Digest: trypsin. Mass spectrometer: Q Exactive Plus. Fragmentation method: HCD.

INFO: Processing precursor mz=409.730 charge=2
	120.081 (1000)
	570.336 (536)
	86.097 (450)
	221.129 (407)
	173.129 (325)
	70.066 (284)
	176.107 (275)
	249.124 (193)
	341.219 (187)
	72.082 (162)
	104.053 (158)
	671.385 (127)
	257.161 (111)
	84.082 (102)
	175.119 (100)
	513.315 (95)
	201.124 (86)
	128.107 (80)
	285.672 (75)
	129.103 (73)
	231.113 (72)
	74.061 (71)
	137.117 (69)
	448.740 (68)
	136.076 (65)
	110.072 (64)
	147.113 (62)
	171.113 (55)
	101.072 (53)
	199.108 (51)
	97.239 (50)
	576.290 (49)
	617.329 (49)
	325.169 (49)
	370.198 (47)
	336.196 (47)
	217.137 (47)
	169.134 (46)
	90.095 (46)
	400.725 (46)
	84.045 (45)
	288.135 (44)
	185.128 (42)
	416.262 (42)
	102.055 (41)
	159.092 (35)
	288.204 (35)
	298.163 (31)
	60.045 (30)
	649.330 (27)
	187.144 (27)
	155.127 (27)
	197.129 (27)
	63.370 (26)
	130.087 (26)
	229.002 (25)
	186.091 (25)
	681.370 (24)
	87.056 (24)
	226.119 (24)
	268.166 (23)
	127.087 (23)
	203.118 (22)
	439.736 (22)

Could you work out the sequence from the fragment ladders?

Precursor m/z = 409.730, charge = 2+, neutral mass = 817.445 Da.

y ions: C-terminus first, starting mass water plus a proton (19.018):
y1 175.119: +156.101 = R
y2 288.204: +113.085 = L/I
y3 416.262: +128.058 = Q
y4 513.315: +97.053 = P
y5 570.336: +57.021 = G
y6 671.385: +101.049 = T
Delta mass, final y ion to intact peptide (MH+): 147.07 = F

Result: FTGPQIR, 817.445 Da (calculated). The steps do not tell L from I, so the letters chosen there are not shown by the ladders.

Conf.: 0.99
Matched peaks: Imm-P 70.066, Imm-T 74.061, Imm-Q-NH3 84.045, Imm-L/I 86.097, Imm-Q 101.072, Imm-F 120.081, y1+ 175.119, a2+ 221.129, internal-PQ 226.119, b2-H2O+ 231.113, b2+ 249.124, y4++ 257.161, y5++ 285.672, b3-H2O+ 288.135, y2+ 288.204, y6++ 336.196, precursor-H2O++ 400.725, y3+ 416.262, y4+ 513.315, y5+ 570.336, y6+ 671.385